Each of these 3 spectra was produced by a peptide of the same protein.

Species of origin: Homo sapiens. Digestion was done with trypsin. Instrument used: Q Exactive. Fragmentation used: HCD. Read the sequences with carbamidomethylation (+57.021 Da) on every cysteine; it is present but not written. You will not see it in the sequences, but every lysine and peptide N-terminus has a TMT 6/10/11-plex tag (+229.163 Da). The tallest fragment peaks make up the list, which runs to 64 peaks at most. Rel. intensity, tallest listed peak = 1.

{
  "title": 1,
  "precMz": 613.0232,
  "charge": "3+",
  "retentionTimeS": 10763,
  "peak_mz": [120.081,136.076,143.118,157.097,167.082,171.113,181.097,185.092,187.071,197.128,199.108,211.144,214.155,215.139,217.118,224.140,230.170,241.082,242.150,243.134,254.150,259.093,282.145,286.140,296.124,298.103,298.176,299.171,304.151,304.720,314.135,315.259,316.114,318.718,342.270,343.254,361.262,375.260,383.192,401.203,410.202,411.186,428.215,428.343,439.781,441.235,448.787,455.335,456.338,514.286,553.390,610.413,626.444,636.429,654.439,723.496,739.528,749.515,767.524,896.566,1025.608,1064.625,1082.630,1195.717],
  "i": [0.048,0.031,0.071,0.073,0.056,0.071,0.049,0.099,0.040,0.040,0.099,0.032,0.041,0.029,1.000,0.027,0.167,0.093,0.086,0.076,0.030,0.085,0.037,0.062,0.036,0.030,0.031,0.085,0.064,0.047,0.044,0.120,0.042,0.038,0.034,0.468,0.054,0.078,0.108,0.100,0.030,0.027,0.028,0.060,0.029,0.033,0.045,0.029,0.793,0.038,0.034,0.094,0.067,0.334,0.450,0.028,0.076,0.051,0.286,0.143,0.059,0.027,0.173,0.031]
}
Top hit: IIPTLEEGLQLPSPT, 0.99
Marked peaks: 217.118 = y2 | 304.151 = y3 | 401.203 = y4 | 514.286 = y5 | 343.254 = b1 | 456.338 = b2 | 553.390 = b3 | 654.439 = b4 | 767.524 = b5 | 896.566 = b6 | 1025.608 = b7 | 1082.630 = b8 | 1195.717 = b9 | 199.108 = y2-18 | 286.140 = y3-18 | 383.192 = y4-18 | 636.429 = b4-18 | 749.515 = b5-18 | 1064.625 = b8-18 | 315.259 = a1 | 428.343 = a2 | 626.444 = a4 | 739.528 = a5 | 143.118 = int GL-28 | 157.097 = int PS-28 | 167.082 = int PS-18 | 171.113 = int GL | 185.092 = int PS | 187.071 = int EG | 197.128 = int TL-18 | 211.144 = int IP | 214.155 = int LQ-28 | 215.139 = int TL | 241.082 = int EE-18 | 242.150 = int LQ | 243.134 = int LE | 259.093 = int EE | 282.145 = int PSP | 298.103 = int EEG-18 | 298.176 = int LPS | 299.171 = int GLQ | 316.114 = int EEG | 428.215 = int EGLQ | 441.235 = int PTLE | 230.170 = whole tag

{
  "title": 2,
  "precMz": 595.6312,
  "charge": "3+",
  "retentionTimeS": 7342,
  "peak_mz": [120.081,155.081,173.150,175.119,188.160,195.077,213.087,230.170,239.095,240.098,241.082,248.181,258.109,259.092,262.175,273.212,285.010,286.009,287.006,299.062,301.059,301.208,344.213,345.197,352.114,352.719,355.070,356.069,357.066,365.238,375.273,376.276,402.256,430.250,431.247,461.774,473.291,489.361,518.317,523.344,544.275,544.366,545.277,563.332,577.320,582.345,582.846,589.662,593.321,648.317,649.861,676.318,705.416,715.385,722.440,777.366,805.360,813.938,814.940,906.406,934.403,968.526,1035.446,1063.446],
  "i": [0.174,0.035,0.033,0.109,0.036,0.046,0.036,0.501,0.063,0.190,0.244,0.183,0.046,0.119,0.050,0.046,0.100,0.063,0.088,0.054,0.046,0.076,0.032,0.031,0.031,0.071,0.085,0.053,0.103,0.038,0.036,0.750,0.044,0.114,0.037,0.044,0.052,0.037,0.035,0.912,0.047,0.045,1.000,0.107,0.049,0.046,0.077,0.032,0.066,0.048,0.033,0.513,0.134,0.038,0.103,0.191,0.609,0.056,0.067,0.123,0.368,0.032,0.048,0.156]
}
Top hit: AEDMEEEQAFK, 0.99
Marked peaks: 376.276 = y1 | 523.344 = y2 | 262.175 = y2^2 | 722.440 = y4 | 301.208 = b1 | 430.250 = b2 | 545.277 = b3 | 676.318 = b4 | 805.360 = b5 | 934.403 = b6 | 1063.446 = b7 | 705.416 = y4-17 | 273.212 = a1 | 402.256 = a2 | 777.366 = a5 | 906.406 = a6 | 1035.446 = a7 | 240.098 = int EQ-18 | 241.082 = int EE-18 | 258.109 = int EQ | 259.092 = int EE | 120.081 = immonium F | 230.170 = whole tag

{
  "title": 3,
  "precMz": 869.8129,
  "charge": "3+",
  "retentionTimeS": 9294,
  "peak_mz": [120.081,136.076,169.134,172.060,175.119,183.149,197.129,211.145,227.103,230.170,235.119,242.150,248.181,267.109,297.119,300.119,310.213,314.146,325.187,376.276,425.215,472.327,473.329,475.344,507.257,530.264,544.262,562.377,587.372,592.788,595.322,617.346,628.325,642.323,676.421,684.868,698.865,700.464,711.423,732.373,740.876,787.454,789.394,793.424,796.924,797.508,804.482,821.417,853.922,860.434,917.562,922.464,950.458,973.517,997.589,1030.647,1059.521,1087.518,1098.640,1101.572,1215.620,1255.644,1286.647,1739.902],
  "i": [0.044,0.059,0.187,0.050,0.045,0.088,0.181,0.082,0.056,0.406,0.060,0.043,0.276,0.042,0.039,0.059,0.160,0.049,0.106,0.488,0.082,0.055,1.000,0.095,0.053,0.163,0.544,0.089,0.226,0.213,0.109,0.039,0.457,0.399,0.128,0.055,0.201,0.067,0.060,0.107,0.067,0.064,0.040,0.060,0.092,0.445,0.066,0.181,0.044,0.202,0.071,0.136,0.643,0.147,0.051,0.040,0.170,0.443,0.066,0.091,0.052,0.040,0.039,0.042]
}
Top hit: TGTQDQIQNAQYLLQNSVK, 0.99
Marked peaks: 376.276 = y1 | 475.344 = y2 | 562.377 = y3 | 676.421 = y4 | 804.482 = y5 | 917.562 = y6 | 1030.647 = y7 | 617.346 = b4 | 732.373 = b5 | 860.434 = b6 | 973.517 = b7 | 1101.572 = b8 | 1215.620 = b9 | 1286.647 = b10 | 787.454 = y5-17 | 136.076 = immonium Y | 230.170 = whole tag

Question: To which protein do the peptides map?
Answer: Heterogeneous nuclear ribonucleoprotein K (HNRNPK, P61978).

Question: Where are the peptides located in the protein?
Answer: AEDMEEEQAFK (24-34), IIPTLEEGLQLPSPT (104-118), TGTQDQIQNAQYLLQNSVK (438-456).

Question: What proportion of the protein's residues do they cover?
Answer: The peptides include 45 of the 463 residues of the protein (10%).